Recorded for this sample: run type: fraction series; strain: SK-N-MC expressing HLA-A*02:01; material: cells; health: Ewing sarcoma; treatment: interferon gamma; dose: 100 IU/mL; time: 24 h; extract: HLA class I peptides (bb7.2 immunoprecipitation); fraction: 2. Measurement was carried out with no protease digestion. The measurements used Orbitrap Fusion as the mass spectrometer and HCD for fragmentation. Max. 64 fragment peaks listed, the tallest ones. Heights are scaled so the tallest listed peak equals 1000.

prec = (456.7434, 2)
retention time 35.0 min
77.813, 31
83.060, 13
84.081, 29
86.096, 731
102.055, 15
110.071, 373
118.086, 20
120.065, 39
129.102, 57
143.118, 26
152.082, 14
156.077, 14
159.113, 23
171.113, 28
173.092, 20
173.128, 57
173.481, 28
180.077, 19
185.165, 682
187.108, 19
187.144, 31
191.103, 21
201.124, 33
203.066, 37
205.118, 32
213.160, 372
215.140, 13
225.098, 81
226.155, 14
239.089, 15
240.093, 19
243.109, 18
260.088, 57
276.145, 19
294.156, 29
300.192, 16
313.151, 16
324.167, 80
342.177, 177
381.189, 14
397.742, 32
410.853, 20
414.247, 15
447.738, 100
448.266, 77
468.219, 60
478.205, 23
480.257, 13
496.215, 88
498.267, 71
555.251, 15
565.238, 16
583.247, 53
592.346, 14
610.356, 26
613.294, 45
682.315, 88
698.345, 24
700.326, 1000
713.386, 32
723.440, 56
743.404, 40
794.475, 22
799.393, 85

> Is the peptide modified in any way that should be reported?
The answer is no.

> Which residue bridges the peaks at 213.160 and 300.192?
Observed 87.032, residue mass 87.032, matched to serine (S).

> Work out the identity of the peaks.
118.086 → y1 +V
205.118 → y2 +S
342.177 → y3 +H
498.267 → y5 +GV
613.294 → y6 +D
700.326 → y7 +S
799.393 → y8 +V
213.160 → b2 +LV
300.192 → b3 +S
187.108 → y2-H2O
324.167 → y3-H2O
480.257 → y5-H2O
682.315 → y7-H2O
185.165 → a2
447.738 → precursor-H2O 2+
203.066 → SD internal
225.098 → HS internal
260.088 → SDG internal
294.156 → GVH internal
381.189 → GVHS internal
86.096 → immonium L/I
110.071 → immonium H

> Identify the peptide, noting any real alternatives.
LVSDGVHSV [very high, 99%]

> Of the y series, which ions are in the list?
y1, y2, y3, y5, y6, y7 and y8.

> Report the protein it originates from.
Cadherin EGF LAG seven-pass G-type receptor 2 (CELSR2, Q9HCU4), residues 1101 to 1109.

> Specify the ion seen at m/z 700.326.
The signal at m/z 700.326 is annotated y7: the last 7 residues (SDGVHSV), charge 1+.